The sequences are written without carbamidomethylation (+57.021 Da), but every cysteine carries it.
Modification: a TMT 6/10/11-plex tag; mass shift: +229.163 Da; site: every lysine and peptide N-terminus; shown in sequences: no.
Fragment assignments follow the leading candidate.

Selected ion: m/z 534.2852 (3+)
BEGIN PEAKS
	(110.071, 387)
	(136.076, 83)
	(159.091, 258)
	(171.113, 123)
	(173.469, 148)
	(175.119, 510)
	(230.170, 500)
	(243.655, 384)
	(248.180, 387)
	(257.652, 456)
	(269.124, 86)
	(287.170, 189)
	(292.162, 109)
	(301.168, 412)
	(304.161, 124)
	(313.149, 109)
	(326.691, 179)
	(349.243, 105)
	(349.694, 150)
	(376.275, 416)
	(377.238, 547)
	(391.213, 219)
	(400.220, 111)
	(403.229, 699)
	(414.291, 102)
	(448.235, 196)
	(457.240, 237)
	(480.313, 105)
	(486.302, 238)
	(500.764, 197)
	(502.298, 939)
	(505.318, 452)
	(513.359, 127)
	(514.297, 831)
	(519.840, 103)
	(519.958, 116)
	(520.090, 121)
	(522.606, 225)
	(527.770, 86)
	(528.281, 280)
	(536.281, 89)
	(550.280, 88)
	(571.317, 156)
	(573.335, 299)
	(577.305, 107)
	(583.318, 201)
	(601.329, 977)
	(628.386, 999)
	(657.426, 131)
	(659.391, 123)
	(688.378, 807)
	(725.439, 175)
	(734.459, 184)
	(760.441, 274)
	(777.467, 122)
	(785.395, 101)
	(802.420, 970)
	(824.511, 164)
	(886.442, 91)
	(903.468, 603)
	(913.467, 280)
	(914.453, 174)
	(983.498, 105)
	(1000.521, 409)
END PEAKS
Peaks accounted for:
- y1 +R, 175.119
- y2 +E, 304.161
- y3 +V, 403.229
- y4 +V, 502.298
- y5 +W, 688.378
- y6 +N, 802.420
- y7 +T, 903.468
- y8 +P, 1000.521
- y8^2, 500.764
- b1 +F, 377.238
- b2 +H, 514.297
- b2^2, 257.652
- b3 +S, 601.329
- b3^2, 301.168
- b4^2 +P, 349.694
- b5^2 +T, 400.220
- b6 +N, 913.467
- b6^2, 457.240
- b7^2 +W, 550.280
- y6-NH3, 785.395
- y7-NH3, 886.442
- y8-NH3, 983.498
- b3-H2O, 583.318
- b3-H2O^2, 292.162
- b5-H2O^2, 391.213
- b6-H2O^2, 448.235
- a1, 349.243
- a2, 486.302
- a3, 573.335
- precursor-H2O^3, 528.281
- internal PTN, 313.149
- H immonium, 110.071
- W immonium, 159.091
- tag ion, 230.170
Candidates, best first:
  FHSPTNWVVER - almost certain
PTMs: only the fixed ones | Chemical formula: C71[13C]4H110N19[15N]O19 | Mass error: -1.4 ppm | Backbone bonds with an ion: 10 of 10 | Observed mass: 1599.834 Da | Stretches of unproven order: none

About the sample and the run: The sample was taken from Thermochaetoides thermophila. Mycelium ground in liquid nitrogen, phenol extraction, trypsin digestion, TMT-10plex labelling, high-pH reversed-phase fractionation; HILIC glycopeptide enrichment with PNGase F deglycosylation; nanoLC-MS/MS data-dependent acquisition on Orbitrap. Experimental condition: strain: CGMCC 3.17990; material: mycelium; medium: CCM medium; time: 3 days growth; temperature: 30, 50 and 55 °C mixed in one TMT set; fraction: 15. Protein digestion was performed with trypsin. Tandem mass spectra were obtained on Q Exactive Plus by means of HCD fragmentation.